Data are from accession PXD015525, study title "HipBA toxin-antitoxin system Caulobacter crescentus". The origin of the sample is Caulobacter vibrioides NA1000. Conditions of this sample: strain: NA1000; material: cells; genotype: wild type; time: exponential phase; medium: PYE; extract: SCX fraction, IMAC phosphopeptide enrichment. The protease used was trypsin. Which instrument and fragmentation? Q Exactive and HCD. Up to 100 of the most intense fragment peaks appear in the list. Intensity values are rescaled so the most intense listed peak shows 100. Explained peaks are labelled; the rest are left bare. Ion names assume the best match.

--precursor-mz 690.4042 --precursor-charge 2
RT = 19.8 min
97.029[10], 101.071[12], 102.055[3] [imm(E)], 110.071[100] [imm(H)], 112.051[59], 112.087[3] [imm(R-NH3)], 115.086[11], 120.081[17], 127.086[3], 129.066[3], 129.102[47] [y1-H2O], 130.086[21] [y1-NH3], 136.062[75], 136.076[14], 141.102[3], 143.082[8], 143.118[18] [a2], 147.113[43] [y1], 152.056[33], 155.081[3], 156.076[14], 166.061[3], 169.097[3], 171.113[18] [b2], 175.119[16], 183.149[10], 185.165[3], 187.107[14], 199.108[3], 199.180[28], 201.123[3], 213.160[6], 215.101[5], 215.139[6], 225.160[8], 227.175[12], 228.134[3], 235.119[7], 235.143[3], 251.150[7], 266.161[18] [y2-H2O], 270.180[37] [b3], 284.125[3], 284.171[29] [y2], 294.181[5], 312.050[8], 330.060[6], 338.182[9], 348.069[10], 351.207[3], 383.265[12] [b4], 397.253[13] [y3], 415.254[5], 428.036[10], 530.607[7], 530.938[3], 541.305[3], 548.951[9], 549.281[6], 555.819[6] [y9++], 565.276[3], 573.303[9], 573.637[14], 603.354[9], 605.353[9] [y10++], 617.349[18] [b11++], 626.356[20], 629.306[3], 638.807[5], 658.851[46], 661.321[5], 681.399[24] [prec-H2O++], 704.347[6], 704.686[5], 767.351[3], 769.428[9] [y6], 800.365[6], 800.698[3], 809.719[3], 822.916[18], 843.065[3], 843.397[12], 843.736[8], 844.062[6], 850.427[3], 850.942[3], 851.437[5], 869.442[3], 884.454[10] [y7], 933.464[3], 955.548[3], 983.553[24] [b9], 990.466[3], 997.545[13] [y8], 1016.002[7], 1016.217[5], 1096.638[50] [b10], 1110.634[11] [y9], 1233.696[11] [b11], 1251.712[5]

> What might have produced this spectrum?
GLVLIDRSELHK (high)

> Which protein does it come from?
Large ribosomal subunit protein uL2 (rplB, B8H4D7), residues 15 to 26.

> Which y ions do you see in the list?
y1, y2, y3, y6, y7, y8, y9 and y10.

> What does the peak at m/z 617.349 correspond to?
The peak at m/z 617.349 comes from b11++, that is, the first 11 residues (GLVLIDRSELH), charge 2+.

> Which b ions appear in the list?
b2, b3, b4, b9, b10 and b11.